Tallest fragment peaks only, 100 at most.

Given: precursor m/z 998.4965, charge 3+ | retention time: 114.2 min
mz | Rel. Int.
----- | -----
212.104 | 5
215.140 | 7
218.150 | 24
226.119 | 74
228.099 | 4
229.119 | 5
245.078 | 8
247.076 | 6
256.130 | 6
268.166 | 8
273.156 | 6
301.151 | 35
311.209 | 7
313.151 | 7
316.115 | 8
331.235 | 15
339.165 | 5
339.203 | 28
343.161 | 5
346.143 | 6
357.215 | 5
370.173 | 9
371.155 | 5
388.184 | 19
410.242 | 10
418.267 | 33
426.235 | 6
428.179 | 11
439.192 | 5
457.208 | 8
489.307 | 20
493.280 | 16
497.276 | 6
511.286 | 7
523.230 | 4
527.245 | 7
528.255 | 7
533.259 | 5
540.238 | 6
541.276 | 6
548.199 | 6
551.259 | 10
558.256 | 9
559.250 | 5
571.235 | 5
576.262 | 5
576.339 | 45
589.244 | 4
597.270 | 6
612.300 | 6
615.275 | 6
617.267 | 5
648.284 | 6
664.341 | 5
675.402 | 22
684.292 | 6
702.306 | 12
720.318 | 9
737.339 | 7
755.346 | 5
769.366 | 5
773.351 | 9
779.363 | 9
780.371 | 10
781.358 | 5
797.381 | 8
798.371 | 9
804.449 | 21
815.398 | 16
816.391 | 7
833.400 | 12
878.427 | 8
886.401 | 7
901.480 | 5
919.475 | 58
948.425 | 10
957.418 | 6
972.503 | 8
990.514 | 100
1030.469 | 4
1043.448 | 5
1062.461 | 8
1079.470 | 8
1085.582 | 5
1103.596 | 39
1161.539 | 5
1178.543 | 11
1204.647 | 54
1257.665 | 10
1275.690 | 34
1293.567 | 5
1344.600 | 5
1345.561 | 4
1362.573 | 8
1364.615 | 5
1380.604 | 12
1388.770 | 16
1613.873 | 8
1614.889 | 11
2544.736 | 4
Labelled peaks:
y10: 990.514
internal PQ: 226.119
y9: 919.475
y12: 1204.647
y6: 576.339
y11: 1103.596
b3: 301.151
y13: 1275.690
y4: 418.267
internal PQL: 339.203
y2: 218.150
y7: 675.402
y8: 804.449
y5: 489.307
b4: 388.184
b9-H2O: 815.398
y14: 1388.770
y3: 331.235
b8-H2O: 702.306
b9: 833.400
b14: 1380.604
y16 isotope: 1614.889
internal DSPQ: 428.179
b12: 1178.543
b10: 948.425
internal PQLA: 410.242
y13-H2O: 1257.665
b4-H2O: 370.173
b8: 720.318
b6-H2O: 558.256
b11: 1079.470
y16: 1613.873
y10-H2O: 972.503
b14-H2O: 1362.573
b5-H2O: 457.208
internal ADE: 316.115
internal DE: 245.078
internal SPQ: 313.151
internal TL: 215.140
internal PQLAT: 511.286
internal SPQL: 426.235
a3: 273.156
b7-H2O: 615.275
internal DM: 247.076
internal DMV: 346.143
b4-NH3: 371.155
b13: 1293.567
b6: 576.262
internal ATLA: 357.215
internal ID: 229.119
y11-H2O: 1085.582
Match: SNVSSTGSIDMVDSPQLATLADEVSASLAK
ID confidence: 99%
Mods: none
Error: +4.3 ppm
Backbone bonds with an ion: 23 of 29
From protein: Microtubule-associated protein tau (MAPT, P10636)
Position in protein: 726-755
Organism: Homo sapiens
Termini: one end was not made by the enzyme

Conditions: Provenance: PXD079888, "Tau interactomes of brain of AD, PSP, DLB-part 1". The sample analysed here came from Homo sapiens. Enzyme: trypsin. Setup: Q Exactive, HCD.